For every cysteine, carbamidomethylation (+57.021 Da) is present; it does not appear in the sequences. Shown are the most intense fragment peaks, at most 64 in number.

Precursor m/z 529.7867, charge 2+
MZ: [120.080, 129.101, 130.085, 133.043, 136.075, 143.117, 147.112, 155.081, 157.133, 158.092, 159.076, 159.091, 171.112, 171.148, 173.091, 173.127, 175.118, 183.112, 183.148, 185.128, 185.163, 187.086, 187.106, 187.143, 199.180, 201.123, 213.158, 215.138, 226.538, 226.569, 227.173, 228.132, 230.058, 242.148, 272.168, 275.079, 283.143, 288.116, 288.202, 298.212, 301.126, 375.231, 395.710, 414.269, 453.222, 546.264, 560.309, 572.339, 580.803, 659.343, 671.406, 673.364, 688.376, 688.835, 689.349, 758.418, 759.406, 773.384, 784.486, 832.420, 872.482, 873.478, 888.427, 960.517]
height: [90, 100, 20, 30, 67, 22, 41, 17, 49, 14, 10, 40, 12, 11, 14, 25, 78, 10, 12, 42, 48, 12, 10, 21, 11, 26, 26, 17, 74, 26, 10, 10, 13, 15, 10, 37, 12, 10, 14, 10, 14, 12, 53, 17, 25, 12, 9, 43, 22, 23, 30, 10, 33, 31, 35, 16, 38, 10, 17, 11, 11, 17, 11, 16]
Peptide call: CNLVSAGPLK [probable, 90%]
Elemental formula: C45H79N13O14S
Precursor error: -0.2 ppm
Intensity explained: 21%
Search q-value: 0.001
Order not fixed by the main ion series: C1-N2, S5-A6, G7-L9
Annotated peaks: 129.101 [y1-H2O], 572.339 [y6], 147.112 [y1], 275.079 [b2], 671.406 [y7], 133.043 [a1], 130.085 [y1-NH3], 784.486 [y8], 414.269 [y4]

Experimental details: Sample details: material: tomb wall material. Digestion of the proteins employed trypsin. MS used: Orbitrap Exploris 480.